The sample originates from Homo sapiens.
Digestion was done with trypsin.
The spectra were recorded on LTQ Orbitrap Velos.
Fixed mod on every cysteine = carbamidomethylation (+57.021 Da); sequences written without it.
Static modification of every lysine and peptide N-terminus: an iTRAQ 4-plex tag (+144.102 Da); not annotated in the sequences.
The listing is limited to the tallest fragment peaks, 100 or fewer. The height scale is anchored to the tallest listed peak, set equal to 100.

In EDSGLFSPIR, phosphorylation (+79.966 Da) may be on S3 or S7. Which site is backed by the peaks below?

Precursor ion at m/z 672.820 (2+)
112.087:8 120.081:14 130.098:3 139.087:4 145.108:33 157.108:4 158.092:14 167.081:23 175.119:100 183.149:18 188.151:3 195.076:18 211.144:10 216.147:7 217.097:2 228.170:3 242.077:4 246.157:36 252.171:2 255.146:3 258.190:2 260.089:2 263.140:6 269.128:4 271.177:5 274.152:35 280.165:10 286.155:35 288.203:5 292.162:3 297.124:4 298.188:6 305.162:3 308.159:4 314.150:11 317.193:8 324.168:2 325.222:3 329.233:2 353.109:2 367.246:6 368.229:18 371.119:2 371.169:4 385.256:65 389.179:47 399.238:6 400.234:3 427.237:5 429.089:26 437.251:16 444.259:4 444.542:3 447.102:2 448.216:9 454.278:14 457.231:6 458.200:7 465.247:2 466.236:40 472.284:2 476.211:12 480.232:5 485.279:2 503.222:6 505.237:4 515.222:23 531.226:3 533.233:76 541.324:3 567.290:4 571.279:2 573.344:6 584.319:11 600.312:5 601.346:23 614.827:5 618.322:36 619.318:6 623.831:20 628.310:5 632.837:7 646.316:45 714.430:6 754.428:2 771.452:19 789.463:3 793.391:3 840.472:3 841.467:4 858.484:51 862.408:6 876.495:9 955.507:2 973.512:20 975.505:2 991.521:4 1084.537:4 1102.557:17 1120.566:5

It is S7, and not S3, that fits b3 at 476.211, b4 at 533.233 and b5 at 646.316. The modification is assigned to S7: EDSGLFS[Phospho]PIR.

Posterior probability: 99%
Marked peaks: [(112.087, "immonium R-NH3"), (120.081, "immonium F"), (145.108, "whole tag"), (157.108, "y1-H2O"), (158.092, "y1-NH3"), (175.119, "y1"), (183.149, "int PI-CO"), (211.144, "int PI"), (242.077, "int DSG-H2O"), (246.157, "a1"), (260.089, "int DSG"), (271.177, "y2-NH3"), (274.152, "b1"), (288.203, "y2"), (367.246, "y3-H2O"), (368.229, "y3-NH3"), (371.169, "b2-H2O"), (385.256, "y3"), (389.179, "b2"), (448.216, "a3"), (454.278, "y4-H3PO4"), (458.200, "b3-H2O"), (476.211, "b3"), (505.237, "a4"), (515.222, "b4-H2O"), (533.233, "b4"), (601.346, "y5-H3PO4"), (618.322, "a5"), (619.318, "a5 iso1"), (623.831, "p-H3PO4++"), (628.310, "b5-H2O"), (646.316, "b5"), (714.430, "y6-H3PO4"), (771.452, "y7-H3PO4"), (793.391, "b6"), (858.484, "y8-H3PO4"), (862.408, "b7-H3PO4"), (973.512, "y9-H3PO4")]